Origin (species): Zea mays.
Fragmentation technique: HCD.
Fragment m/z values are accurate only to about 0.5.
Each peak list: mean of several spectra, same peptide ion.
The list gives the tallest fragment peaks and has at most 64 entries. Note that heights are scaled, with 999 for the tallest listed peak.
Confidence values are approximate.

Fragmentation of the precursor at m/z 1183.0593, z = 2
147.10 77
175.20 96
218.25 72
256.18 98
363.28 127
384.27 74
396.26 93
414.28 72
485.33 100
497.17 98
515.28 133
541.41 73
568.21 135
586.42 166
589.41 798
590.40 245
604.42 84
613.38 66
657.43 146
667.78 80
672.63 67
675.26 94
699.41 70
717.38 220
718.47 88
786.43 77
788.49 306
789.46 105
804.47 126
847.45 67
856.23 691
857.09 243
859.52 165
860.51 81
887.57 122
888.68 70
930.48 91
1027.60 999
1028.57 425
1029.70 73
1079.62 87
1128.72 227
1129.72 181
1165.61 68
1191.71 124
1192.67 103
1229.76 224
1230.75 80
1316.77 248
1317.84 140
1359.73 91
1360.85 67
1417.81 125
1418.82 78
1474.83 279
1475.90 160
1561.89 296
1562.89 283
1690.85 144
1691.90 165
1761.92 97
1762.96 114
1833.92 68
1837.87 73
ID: TTATSAAAESGTSTTPAAAQPETSR
Est. probability: 0.99
Other possibilities: none in contention
Modified residues: none | Matched intensity: 71% | Bonds covered: 14 of 24 | Order not fixed by the main ion series: T1-A7, P16-A17, P21-E22, T23-R25
Peak labels:
147.10 77 ?
175.20 96 y1 or a2
218.25 72 ?
256.18 98 b3-H2O
363.28 127 y3
384.27 74 ?
396.26 93 ?
414.28 72 ?
485.33 100 ?
497.17 98 ?
515.28 133 b6-H2O
541.41 73 ?
568.21 135 ?
586.42 166 b7-H2O
589.41 798 y5
590.40 245 y5 13C
604.42 84 b7
613.38 66 ?
657.43 146 b8-H2O
667.78 80 ?
672.63 67 ?
675.26 94 ?
699.41 70 y6-H2O
717.38 220 y6
718.47 88 y6 13C
786.43 77 b9-H2O
788.49 306 y7
789.46 105 y7 13C
804.47 126 b9
847.45 67 ?
856.23 691 ?
857.09 243 ?
859.52 165 y8
860.51 81 y8 13C
887.57 122 ?
888.68 70 ?
930.48 91 b11-H2O or y9
1027.60 999 y10
1028.57 425 y10 13C
1029.70 73 ?
1079.62 87 ?
1128.72 227 y11
1129.72 181 y11 13C
1165.61 68 ?
1191.71 124 ?
1192.67 103 ?
1229.76 224 y12
1230.75 80 y12 13C
1316.77 248 y13
1317.84 140 y13 13C
1359.73 91 ?
1360.85 67 ?
1417.81 125 y14
1418.82 78 y14 13C
1474.83 279 y15
1475.90 160 y15 13C
1561.89 296 y16
1562.89 283 y16 13C
1690.85 144 y17
1691.90 165 y17 13C
1761.92 97 y18
1762.96 114 y18 13C
1833.92 68 ?
1837.87 73 ?